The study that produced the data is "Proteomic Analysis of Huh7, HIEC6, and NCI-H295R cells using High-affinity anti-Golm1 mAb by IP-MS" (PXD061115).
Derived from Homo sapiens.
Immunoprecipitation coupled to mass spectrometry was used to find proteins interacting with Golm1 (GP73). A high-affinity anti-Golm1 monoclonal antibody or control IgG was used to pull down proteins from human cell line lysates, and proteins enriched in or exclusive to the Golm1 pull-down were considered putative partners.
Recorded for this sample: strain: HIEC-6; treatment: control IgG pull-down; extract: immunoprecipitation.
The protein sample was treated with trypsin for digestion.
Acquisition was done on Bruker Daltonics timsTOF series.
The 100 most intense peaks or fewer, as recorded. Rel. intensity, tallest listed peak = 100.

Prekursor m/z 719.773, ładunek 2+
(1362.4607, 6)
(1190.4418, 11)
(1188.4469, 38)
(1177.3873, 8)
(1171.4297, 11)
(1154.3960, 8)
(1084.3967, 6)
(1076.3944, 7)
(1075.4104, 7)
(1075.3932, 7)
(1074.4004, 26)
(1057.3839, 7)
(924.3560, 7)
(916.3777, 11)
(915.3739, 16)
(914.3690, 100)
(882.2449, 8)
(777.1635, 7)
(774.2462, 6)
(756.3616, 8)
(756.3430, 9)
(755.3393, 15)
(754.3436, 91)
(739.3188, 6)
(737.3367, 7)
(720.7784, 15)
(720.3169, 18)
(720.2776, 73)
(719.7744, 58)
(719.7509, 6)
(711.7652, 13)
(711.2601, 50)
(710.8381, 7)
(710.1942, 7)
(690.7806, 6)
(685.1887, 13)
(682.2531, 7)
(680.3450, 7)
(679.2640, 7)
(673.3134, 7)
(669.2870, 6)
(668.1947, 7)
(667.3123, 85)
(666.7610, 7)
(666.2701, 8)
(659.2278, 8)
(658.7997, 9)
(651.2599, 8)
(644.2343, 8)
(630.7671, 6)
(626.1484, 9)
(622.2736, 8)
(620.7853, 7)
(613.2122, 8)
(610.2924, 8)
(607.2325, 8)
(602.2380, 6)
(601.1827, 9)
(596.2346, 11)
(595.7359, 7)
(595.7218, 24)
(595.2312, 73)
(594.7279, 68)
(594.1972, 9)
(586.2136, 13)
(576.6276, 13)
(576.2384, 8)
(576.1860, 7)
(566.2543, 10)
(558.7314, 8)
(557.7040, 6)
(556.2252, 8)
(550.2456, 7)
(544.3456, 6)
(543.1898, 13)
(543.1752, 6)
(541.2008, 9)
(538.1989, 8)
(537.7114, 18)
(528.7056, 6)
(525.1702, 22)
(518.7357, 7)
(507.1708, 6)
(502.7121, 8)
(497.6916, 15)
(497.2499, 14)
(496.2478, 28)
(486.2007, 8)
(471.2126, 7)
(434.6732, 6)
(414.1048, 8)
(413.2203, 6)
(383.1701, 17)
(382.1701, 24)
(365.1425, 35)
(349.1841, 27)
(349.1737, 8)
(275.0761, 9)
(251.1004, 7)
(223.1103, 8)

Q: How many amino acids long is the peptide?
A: Number of residues: 12.

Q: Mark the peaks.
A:
ion	m/z
a2	223.1103
b2	251.1004
y3	349.1841
b3	365.1425
y4	496.2478
y4 isotope	497.2499
b4-H2O	507.1708
b4	525.1702
y9-H2O 2+	528.7056
y9 2+	537.7114
y10-NH3 2+	586.2136
y10 2+	594.7279
y10 2+ isotope	595.2312
y10 2+ 2nd isotope	595.7359
y5	610.2924
y6	667.3123
parent-NH3 2+	711.2601
parent-NH3 2+ isotope	711.7652
parent 2+	719.7744
parent 2+ isotope	720.2776
parent 2+ 2nd isotope	720.7784
y7	754.3436
y8	914.3690
y8 isotope	915.3739
y8 2nd isotope	916.3777
y9-NH3	1057.3839
y9	1074.4004
y9 isotope	1075.4104
y10-NH3	1171.4297
b10	1177.3873
y10	1188.4469

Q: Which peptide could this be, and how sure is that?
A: SYNC[Carbamidomethyl]C[Carbamidomethyl]SGNFSSR
Est. probability: 0.99

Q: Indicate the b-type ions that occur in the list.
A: b2, b3, b4 and b10.